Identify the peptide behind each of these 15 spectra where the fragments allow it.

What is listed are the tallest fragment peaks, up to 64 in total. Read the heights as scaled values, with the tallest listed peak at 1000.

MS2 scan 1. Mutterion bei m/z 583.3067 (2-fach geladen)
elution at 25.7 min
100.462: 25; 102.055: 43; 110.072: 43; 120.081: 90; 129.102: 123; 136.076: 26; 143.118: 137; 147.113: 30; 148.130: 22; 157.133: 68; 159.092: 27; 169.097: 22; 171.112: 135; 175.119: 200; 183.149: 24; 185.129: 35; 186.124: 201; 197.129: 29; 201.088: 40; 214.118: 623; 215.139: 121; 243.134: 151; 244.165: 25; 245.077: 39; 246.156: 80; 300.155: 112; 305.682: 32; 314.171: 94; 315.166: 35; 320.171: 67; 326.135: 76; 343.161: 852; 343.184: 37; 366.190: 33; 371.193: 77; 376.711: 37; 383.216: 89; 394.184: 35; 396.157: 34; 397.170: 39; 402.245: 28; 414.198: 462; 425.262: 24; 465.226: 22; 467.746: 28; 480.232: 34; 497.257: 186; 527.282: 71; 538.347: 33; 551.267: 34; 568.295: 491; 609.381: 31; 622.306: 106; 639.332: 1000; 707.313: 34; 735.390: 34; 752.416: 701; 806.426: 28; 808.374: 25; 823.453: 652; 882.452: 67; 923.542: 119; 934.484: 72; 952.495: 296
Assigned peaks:
- y1 +R, 175.12
- y2 +A, 246.16
- y3 +H, 383.22
- y4 +N, 497.26
- y5 +A, 568.30
- y6 +A, 639.33
- y6²⁺, 320.17
- y7 +L, 752.42
- y7²⁺, 376.71
- y8 +A, 823.45
- y9 +E, 952.50
- b2 +(carb)-GL, 214.12
- b3 +E, 343.16
- b4 +A, 414.20
- b5 +L, 527.28
- y3-NH3, 366.19
- y4-NH3, 480.23
- y5-NH3, 551.27
- y6-NH3, 622.31
- y7-NH3, 735.39
- y8-NH3, 806.43
- y9-H2O, 934.48
- y9-H2O²⁺, 467.75
- a2, 186.12
- a3, 315.17
- int. AL-CO, 157.13
- int. AL, 185.13
- int. EA, 201.09
- int. LE-CO, 215.14
- int. LE, 243.13
- int. LEA, 314.17
- int. AANH, 394.18
- E immonium, 102.06
- H immonium, 110.07
Rank 1: (carb)-GLEALAANHAR
Assignment confidence: good, 85%

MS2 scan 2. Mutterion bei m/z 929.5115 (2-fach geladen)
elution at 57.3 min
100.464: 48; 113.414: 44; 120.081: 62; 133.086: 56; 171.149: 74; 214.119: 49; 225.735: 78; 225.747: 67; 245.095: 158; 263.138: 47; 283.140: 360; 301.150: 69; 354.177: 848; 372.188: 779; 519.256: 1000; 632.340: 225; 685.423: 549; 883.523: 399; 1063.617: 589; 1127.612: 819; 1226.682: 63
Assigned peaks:
- y7, 685.42
- y9 +PT, 883.52
- y11 +PM(ox), 1127.61
- y12 +V, 1226.68
- b2 +(carb)-GI, 214.12
- b3 +S, 301.15
- b4 +A, 372.19
- b5 +F, 519.26
- b6 +L, 632.34
- y11-CH4SO, 1063.62
- b3-H2O, 283.14
- b4-H2O, 354.18
- int. PM(ox), 245.10
- F immonium, 120.08
Rank 1: (carb)-GISAFLVPM(ox)PTPGLTLGK
Assignment confidence: tentative, 40%

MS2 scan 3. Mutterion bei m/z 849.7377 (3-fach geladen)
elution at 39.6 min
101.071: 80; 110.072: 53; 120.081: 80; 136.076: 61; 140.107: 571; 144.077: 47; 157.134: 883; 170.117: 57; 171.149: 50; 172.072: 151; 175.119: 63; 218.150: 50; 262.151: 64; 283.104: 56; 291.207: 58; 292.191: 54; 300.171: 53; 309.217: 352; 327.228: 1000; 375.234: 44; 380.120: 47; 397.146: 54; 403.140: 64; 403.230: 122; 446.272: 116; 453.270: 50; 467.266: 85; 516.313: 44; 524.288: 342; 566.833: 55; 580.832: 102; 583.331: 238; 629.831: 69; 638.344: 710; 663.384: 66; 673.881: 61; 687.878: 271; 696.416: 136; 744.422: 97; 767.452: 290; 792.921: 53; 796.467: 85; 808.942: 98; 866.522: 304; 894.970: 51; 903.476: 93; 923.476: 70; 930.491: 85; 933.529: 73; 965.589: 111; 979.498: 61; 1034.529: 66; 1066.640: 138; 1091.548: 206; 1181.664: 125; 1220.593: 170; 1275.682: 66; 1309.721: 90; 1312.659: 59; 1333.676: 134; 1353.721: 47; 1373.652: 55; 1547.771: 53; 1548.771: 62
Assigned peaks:
- y1 +R, 175.12
- y2 +S, 262.15
- y3 +L, 375.23
- y4 +A, 446.27
- y5 +H, 583.33
- y6 +L, 696.42
- y7 +A, 767.45
- y8 +V, 866.52
- y9 +V, 965.59
- y10 +T, 1066.64
- y11 +D, 1181.66
- y12 +Q, 1309.72
- y15²⁺ +SST, 792.92
- y17²⁺ +GF, 894.97
- y18²⁺ +G, 923.48
- b1 +(carb)-Q, 172.07
- b2-NH3, 283.10
- b3-NH3, 397.15
- a1, 144.08
- int. QNC(cam), 403.14
- Q immonium, 101.07
- H immonium, 110.07
- F immonium, 120.08
Rank 1: (carb)-QQNC(cam)QGGFSSTQDTVVALHALSR
Assignment confidence: good, 85%

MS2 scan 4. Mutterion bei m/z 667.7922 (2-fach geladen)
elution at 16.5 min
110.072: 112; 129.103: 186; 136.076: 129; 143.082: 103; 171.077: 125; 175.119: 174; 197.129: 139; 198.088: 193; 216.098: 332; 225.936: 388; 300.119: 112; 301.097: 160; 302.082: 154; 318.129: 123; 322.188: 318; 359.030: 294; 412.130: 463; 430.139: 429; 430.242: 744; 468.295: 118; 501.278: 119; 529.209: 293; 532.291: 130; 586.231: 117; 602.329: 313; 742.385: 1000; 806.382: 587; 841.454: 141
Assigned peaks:
- y1 +R, 175.12
- y4 +PGT, 430.24
- y5 +A, 501.28
- y6 +T, 602.33
- y8 +GM(ox), 806.38
- b3 +C(pyrocam)AS, 302.08
- b4 +Q, 430.14
- b5 +V, 529.21
- b6 +G, 586.23
- y8-CH4SO, 742.39
- y9-CH4SO, 841.45
- b4-H2O, 412.13
- int. SQ-H2O, 198.09
- int. SQ, 216.10
Rank 1: C(pyrocam)ASQVGM(ox)TAPGTR
Assignment confidence: fair, 70%

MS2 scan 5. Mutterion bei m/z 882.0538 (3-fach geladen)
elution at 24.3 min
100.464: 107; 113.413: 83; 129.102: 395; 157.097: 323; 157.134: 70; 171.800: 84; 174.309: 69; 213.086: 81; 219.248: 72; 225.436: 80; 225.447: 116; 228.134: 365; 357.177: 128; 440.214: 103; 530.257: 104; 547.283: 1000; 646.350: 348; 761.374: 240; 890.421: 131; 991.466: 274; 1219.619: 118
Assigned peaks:
- y5, 547.28
- y6 +V, 646.35
- y7 +D, 761.37
- y8 +E, 890.42
- y9 +T, 991.47
- b1 +(carb)-L, 157.10
- b2 +A, 228.13
- b3 +E, 357.18
- y5-NH3, 530.26
- b4-H2O, 440.21
- a1, 129.10
Rank 1: (carb)-LAETEETDKSETM(ox)ETEDVPTSSR
Assignment confidence: tentative, 40%

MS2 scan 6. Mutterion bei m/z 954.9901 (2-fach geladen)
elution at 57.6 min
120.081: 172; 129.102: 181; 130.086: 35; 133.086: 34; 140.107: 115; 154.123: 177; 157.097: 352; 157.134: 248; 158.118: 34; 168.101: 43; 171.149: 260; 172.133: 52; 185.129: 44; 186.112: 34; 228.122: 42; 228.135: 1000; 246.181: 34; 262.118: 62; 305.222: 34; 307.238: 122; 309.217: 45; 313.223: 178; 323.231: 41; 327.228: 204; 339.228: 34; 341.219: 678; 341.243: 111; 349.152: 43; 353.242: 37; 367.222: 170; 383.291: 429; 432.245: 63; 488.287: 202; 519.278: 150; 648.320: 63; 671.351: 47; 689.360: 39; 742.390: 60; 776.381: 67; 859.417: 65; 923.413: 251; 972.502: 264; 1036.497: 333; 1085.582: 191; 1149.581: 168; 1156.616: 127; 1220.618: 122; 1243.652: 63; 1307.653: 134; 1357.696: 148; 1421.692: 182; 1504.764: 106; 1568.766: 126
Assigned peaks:
- y2 +VK, 246.18
- y4 +GE, 432.25
- y5 +S, 519.28
- y6 +E, 648.32
- y7 +Q, 776.38
- y8 +M(ox), 923.41
- y9 +L, 1036.50
- y10 +I, 1149.58
- y11 +A, 1220.62
- y12 +S, 1307.65
- y13 +N, 1421.69
- y14 +F, 1568.77
- b1 +(carb)-L, 157.10
- b2 +A, 228.14
- b3 +L, 341.22
- b4 +F, 488.29
- b6 +NS, 689.36
- y1-NH3, 130.09
- y8-CH4SO, 859.42
- y9-CH4SO, 972.50
- y10-CH4SO, 1085.58
- y11-CH4SO, 1156.62
- y13-CH4SO, 1357.70
- y14-CH4SO, 1504.76
- b6-H2O, 671.35
- b7-H2O, 742.39
- b11-H2O, 1243.65
- a1, 129.10
- a3, 313.22
- int. AL-CO, 157.13
- int. AL, 185.13
- int. FN, 262.12
- int. FNS, 349.15
- F immonium, 120.08
Rank 1: (carb)-LALFNSAILM(ox)QESGEVK
Assignment confidence: good, 90%

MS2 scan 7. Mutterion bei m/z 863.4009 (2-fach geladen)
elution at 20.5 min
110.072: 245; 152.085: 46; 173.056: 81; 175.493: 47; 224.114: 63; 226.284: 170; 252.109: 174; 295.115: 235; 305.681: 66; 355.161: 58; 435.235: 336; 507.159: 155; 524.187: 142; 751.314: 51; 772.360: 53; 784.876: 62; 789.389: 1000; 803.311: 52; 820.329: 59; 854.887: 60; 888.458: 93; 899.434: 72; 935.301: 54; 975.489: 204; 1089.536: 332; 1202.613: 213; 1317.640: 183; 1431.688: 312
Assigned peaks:
- y3 +PYR, 435.24
- y6 +PQE, 789.39
- y7 +V, 888.46
- y8 +S, 975.49
- y9 +N, 1089.54
- y10 +L, 1202.61
- y11 +D, 1317.64
- y12 +N, 1431.69
- y13²⁺ +H, 784.88
- b2 +(carb)-NH, 295.12
- b4 +ND, 524.19
- b6 +LN, 751.31
- y6-NH3, 772.36
- b4-NH3, 507.16
- b7-H2O, 820.33
- prec-NH3²⁺, 854.89
- int. HN-CO, 224.11
- int. HN, 252.11
- int. PQE, 355.16
- H immonium, 110.07
Rank 1: (carb)-NHNDLNSVPQEPYR
Assignment confidence: good, 90%

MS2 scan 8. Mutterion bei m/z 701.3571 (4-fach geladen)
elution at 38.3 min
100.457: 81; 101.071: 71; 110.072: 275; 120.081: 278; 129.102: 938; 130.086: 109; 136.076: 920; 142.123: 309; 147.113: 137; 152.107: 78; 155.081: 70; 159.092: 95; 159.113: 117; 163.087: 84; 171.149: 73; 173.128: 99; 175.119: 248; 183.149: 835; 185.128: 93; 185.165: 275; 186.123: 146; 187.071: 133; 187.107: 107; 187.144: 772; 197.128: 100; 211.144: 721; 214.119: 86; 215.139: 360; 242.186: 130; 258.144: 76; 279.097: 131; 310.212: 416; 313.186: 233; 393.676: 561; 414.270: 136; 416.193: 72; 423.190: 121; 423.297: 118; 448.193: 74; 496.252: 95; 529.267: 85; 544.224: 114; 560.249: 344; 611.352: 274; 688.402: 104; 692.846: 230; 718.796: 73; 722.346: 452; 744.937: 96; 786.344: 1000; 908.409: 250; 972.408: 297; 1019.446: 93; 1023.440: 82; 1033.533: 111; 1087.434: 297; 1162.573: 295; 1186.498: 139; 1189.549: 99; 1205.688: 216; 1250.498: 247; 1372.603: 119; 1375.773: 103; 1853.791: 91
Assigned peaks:
- y1 +K, 147.11
- y3 +M(ox)E, 423.19
- y4 +H, 560.25
- y6 +PE, 786.34
- y6²⁺, 393.68
- y8 +GE, 972.41
- y9 +N(deam), 1087.43
- y9²⁺, 544.22
- y10 +Y, 1250.50
- y12²⁺ +SV, 718.80
- y18²⁺, 1019.45
- b2 +LT, 215.14
- y1-H2O, 129.10
- y1-NH3, 130.09
- y2-H2O, 258.14
- y4-CH4SO, 496.25
- y6-CH4SO, 722.35
- y8-CH4SO, 908.41
- y9-CH4SO, 1023.44
- y10-CH4SO, 1186.50
- y12-CH4SO, 1372.60
- b2-H2O, 197.13
- a2, 187.14
- int. SV-CO, 159.11
- int. PL-CO, 183.15
- int. GE, 187.07
- int. SV, 187.11
- int. PL, 211.14
- int. LK, 242.19
- int. YN(deam), 279.10
- int. PLV, 310.21
- int. PFGN, 416.19
- int. PLVL, 423.30
- H immonium, 110.07
- F immonium, 120.08
- Y immonium, 136.08
Rank 1: LTPLVLKPFGNSVSVYN(deam)GEPEHM(ox)EK
Assignment confidence: good, 90%

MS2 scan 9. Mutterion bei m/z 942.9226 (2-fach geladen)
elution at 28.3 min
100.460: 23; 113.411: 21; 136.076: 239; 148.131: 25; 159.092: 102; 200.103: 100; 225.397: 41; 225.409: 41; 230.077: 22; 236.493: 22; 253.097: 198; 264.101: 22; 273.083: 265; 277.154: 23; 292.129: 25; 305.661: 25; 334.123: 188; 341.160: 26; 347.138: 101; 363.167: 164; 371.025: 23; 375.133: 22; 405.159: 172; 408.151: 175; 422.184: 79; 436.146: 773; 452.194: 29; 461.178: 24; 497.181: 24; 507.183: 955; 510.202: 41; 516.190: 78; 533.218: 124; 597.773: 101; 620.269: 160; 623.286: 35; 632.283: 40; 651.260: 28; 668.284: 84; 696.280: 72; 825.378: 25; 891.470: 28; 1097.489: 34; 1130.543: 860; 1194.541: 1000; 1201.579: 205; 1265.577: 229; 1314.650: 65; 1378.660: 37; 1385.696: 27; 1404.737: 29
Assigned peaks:
- y7, 825.38
- y10 +GSQ, 1097.49
- y11 +P, 1194.54
- y11²⁺, 597.77
- y12 +A, 1265.58
- y13 +L, 1378.66
- b3 +(carb)-GGD, 273.08
- b4 +Y, 436.15
- b5 +A, 507.18
- b6 +L, 620.27
- y11-CH4SO, 1130.54
- y12-CH4SO, 1201.58
- y14-CH4SO, 1385.70
- a4, 408.15
- Y immonium, 136.08
Rank 1: (carb)-GGDYALAPGSQSSEM(ox)SLR
Assignment confidence: tentative, 40%

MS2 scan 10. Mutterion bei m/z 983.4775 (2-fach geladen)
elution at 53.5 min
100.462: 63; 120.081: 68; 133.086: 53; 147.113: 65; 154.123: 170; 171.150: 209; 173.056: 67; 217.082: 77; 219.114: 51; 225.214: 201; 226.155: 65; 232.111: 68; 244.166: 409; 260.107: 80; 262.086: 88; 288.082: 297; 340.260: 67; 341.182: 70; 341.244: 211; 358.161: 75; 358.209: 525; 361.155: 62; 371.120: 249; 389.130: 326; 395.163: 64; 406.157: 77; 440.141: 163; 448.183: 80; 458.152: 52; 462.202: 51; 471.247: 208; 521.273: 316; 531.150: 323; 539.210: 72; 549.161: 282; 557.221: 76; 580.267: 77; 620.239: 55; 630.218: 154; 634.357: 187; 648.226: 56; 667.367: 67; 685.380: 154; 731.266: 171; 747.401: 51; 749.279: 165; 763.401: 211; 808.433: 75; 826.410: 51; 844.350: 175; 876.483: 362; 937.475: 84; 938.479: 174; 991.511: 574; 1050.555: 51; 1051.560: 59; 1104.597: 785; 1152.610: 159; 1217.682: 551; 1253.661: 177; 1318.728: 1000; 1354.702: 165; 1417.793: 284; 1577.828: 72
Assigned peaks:
- y1 +K, 147.11
- y2 +P, 244.17
- y3 +N, 358.21
- y4 +Y, 521.27
- y5 +L, 634.36
- y6 +E, 763.40
- y7 +L, 876.48
- y8 +D, 991.51
- y9 +L, 1104.60
- y10 +L, 1217.68
- y11 +T, 1318.73
- y12 +V, 1417.79
- y13 +C(cam), 1577.83
- b2 +N(deam)G, 173.06
- b3 +D, 288.08
- b4 +T, 389.13
- b5 +C(cam), 549.16
- b6 +V, 648.23
- b7 +T, 749.28
- y2-H2O, 226.16
- y3-NH3, 341.18
- b4-H2O, 371.12
- b5-H2O, 531.15
- b6-H2O, 630.22
- b7-H2O, 731.27
- b8-H2O, 844.35
- a6, 620.24
- int. DT, 217.08
- int. C(cam)V-CO, 232.11
- int. C(cam)V, 260.11
- int. TC(cam), 262.09
- int. DLE, 358.16
- int. TC(cam)V, 361.16
- int. TC(cam)VT, 462.20
- int. LDLE, 471.25
Rank 1: N(deam)GDTC(cam)VTLLDLELYNPK
Assignment confidence: firm, 99%

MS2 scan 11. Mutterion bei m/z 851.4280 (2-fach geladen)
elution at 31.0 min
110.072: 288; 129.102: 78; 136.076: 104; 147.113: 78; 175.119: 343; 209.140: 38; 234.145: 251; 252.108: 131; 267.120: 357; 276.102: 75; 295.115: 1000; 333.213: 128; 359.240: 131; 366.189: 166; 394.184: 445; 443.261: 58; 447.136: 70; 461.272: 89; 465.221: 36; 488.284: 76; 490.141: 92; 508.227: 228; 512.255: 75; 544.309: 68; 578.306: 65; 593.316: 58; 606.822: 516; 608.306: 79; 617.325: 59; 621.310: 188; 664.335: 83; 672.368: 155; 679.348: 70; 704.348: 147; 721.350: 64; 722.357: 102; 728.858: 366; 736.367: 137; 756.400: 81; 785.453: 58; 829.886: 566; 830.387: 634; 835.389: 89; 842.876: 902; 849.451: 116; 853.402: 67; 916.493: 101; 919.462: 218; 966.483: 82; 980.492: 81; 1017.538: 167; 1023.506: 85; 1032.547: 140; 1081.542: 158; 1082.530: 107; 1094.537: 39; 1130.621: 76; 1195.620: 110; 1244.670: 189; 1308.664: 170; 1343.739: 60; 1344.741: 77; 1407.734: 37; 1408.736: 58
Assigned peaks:
- y1 +K, 147.11
- y2 +S, 234.15
- y3 +V, 333.21
- y4 +Q, 461.27
- y5 +M(ox), 608.31
- y6 +A, 679.35
- y7 +G, 736.37
- y8 +L, 849.45
- y9 +M, 980.49
- y10 +T, 1081.54
- y12 +NL, 1308.66
- y13 +V, 1407.73
- b3 +(carb)-GGH, 295.12
- b4 +V, 394.18
- b5 +N, 508.23
- b6 +L, 621.31
- b7 +T, 722.36
- b8 +M, 853.40
- b9 +L, 966.48
- b10 +G, 1023.51
- b10²⁺, 512.26
- b11 +A, 1094.54
- y1-H2O, 129.10
- y4-H2O, 443.26
- y5-CH4SO, 544.31
- y7-CH4SO, 672.37
- y8-CH4SO, 785.45
- y9-CH4SO, 916.49
- y10-CH4SO, 1017.54
- y11-CH4SO, 1130.62
- y12-CH4SO, 1244.67
- y13-CH4SO, 1343.74
- b7-H2O, 704.35
- b8-H2O, 835.39
- a3, 267.12
- a4, 366.19
- a6, 593.32
- int. M(ox)Q, 276.10
- H immonium, 110.07
- y13-CH4SO+i, 1344.74
- y13+i, 1408.74
Rank 1: (carb)-GGHVNLTMLGAM(ox)QVSK
Assignment confidence: fair, 80%

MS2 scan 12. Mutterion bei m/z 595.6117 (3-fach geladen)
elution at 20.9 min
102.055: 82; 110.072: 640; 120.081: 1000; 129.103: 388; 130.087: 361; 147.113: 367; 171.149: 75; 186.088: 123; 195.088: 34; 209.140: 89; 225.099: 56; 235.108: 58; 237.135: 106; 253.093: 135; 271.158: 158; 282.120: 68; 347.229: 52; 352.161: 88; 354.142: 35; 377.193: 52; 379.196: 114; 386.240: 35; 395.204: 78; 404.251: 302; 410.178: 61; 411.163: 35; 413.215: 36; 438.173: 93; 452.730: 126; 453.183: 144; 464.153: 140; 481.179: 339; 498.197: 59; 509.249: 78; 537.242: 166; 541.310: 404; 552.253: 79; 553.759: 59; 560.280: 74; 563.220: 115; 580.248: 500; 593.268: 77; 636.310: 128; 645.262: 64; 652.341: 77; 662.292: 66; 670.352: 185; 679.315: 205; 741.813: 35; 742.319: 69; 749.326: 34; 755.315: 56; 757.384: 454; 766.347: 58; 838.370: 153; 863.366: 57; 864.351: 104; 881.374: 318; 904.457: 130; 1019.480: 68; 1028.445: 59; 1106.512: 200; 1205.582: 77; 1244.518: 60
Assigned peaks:
- y1 +K, 147.11
- y3 +SL, 347.23
- y4 +G, 404.25
- y5 +H, 541.31
- y5²⁺, 271.16
- y6 +E, 670.35
- y7 +S, 757.38
- y7²⁺, 379.20
- y8 +F, 904.46
- y8²⁺, 452.73
- y9 +D, 1019.48
- y10 +S, 1106.51
- y10²⁺, 553.76
- y11 +V, 1205.58
- b4, 481.18
- b5 +V, 580.25
- b6 +V, 679.32
- b7 +S, 766.35
- b8 +D, 881.37
- b9 +F, 1028.45
- b11 +SE, 1244.52
- y1-H2O, 129.10
- y1-NH3, 130.09
- y4-H2O, 386.24
- y6-H2O, 652.34
- b4-NH3, 464.15
- b5-NH3, 563.22
- b6-NH3, 662.29
- b7-NH3, 749.33
- b8-H2O, 863.37
- b8-NH3, 864.35
- a4, 453.18
- a5, 552.25
- int. HG, 195.09
- int. HV-CO, 209.14
- int. DH-CO, 225.10
- int. FS, 235.11
- int. HV, 237.14
- int. DH, 253.09
- int. HGS, 282.12
- int. DHV, 352.16
- int. SEH, 354.14
- int. HGSL, 395.20
- int. SEHG, 411.16
- E immonium, 102.06
- H immonium, 110.07
- F immonium, 120.08
Rank 1: (carb)-GQDHVVSDFSEHGSLK
Assignment confidence: tentative, 50%

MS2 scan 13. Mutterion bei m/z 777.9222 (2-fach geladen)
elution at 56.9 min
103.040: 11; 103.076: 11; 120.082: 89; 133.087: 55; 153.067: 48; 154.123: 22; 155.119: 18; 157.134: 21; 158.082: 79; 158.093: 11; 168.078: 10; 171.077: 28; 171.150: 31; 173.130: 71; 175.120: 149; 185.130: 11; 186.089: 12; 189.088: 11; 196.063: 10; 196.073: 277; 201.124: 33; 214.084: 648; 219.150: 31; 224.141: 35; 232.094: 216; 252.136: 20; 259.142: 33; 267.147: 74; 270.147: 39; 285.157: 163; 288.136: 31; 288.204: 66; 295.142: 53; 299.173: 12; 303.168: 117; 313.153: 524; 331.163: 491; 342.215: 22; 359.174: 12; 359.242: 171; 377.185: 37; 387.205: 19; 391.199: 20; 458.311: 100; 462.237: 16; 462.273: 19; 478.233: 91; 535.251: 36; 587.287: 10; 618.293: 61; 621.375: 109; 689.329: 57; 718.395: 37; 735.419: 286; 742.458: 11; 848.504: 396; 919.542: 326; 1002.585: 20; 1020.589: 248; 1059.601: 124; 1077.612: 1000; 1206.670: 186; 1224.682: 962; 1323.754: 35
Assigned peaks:
- y1 +R, 175.12
- y2 +L, 288.20
- y3 +A, 359.24
- y4 +V, 458.31
- y5 +Y, 621.38
- y6 +N, 735.42
- y7 +L, 848.50
- y8 +A, 919.54
- y9 +T, 1020.59
- y10 +G, 1077.61
- y11 +F, 1224.68
- y12 +V, 1323.75
- b2 +(carb)-ST, 232.09
- b3 +V, 331.16
- b4 +F, 478.23
- b5 +G, 535.25
- y1-NH3, 158.09
- y3-NH3, 342.22
- y6-NH3, 718.40
- y9-H2O, 1002.59
- y10-H2O, 1059.60
- y11-H2O, 1206.67
- b2-H2O, 214.08
- b3-H2O, 313.15
- b6-H2O, 618.29
- b7-H2O, 689.33
- a3, 303.17
- int. AL-CO, 157.13
- int. TV-CO, 173.13
- int. AL, 185.13
- int. TV, 201.12
- int. ALN, 299.17
- int. NYV, 377.19
- int. LNY, 391.20
- int. ALNY, 462.24
- F immonium, 120.08
Rank 1: (carb)-STVFGTALNYVALR
Assignment confidence: good, 90%

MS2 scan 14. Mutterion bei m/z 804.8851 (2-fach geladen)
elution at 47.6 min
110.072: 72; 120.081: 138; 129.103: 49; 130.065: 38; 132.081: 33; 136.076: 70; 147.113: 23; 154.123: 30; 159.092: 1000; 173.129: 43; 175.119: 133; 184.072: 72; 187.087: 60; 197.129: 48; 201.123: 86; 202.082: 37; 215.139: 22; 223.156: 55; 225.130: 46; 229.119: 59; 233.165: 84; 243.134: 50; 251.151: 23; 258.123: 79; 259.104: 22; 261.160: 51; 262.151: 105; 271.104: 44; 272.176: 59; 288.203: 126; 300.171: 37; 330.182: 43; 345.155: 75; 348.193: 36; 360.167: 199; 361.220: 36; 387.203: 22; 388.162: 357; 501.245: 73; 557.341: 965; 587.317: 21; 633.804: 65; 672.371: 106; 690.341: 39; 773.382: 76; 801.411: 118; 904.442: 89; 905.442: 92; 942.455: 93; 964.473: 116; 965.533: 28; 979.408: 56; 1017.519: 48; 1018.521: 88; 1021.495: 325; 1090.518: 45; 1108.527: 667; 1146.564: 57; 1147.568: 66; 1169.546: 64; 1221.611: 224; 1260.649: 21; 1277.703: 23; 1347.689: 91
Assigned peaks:
- y1 +R, 175.12
- y2 +S, 262.15
- y3 +V, 361.22
- y5 +PV, 557.34
- y6 +D, 672.37
- y7 +E, 801.41
- y8 +Y, 964.47
- y9 +G, 1021.50
- y10 +S, 1108.53
- y11 +L, 1221.61
- b2 +(carb)-SA, 202.08
- b3 +W, 388.16
- b4 +L, 501.25
- y10-H2O, 1090.52
- b2-H2O, 184.07
- a3, 360.17
- int. LS-CO, 173.13
- int. PV, 197.13
- int. LS, 201.12
- int. AW, 258.12
- int. WL-CO, 272.18
- int. WL, 300.17
- int. WLS, 387.20
- Y immonium, 136.08
- W immonium, 159.09
Rank 1: (carb)-SAWLSGYEDPVVSR
Assignment confidence: good, 90%

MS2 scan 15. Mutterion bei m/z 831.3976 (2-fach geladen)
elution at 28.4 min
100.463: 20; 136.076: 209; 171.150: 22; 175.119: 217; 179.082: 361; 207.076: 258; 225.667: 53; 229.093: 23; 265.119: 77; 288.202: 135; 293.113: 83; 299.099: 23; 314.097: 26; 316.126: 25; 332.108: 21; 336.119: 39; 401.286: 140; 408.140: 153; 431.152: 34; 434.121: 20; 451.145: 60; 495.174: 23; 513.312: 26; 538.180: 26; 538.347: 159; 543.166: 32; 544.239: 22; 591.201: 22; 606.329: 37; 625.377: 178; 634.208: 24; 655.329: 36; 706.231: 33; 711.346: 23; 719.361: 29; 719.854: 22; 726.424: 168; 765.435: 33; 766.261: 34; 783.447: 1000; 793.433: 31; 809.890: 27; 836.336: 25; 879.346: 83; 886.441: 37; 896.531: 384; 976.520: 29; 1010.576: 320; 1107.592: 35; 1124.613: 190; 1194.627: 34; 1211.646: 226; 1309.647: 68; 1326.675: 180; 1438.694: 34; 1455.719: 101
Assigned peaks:
- y1 +R, 175.12
- y2 +L, 288.20
- y3 +L, 401.29
- y4 +H, 538.35
- y5 +S, 625.38
- y6 +T, 726.42
- y7 +G, 783.45
- y8 +L, 896.53
- y9 +N, 1010.58
- y10 +N, 1124.61
- y11 +S, 1211.65
- y11²⁺, 606.33
- y12 +D, 1326.68
- y13 +E, 1455.72
- b1 +(carb)-Y, 207.08
- b2 +E, 336.12
- b3 +D, 451.15
- b4 +S, 538.18
- b6 +NN, 766.26
- b7 +L, 879.35
- y7-H2O, 765.44
- y10-NH3, 1107.59
- y11-NH3, 1194.63
- y12-NH3, 1309.65
- y12-NH3²⁺, 655.33
- y13-NH3, 1438.69
- y13-H2O²⁺, 719.36
- y13-NH3²⁺, 719.85
- b5-H2O, 634.21
- a1, 179.08
- int. NN, 229.09
- int. EDS-H2O, 314.10
- int. SNN, 316.13
- int. EDS, 332.11
- int. DSNN, 431.15
- Y immonium, 136.08
Rank 1: (carb)-YEDSNNLGTSHLLR
Assignment confidence: good, 90%

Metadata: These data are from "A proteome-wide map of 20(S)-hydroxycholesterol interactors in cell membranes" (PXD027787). The sample was prepared from Mus musculus. The sample: strain: NIH3T3; material: cell lysate; extract: biotinylated 20(S)-hydroxycholesterol probe pulldown. The sample was digested using trypsin. Note that fragmentation was by HCD.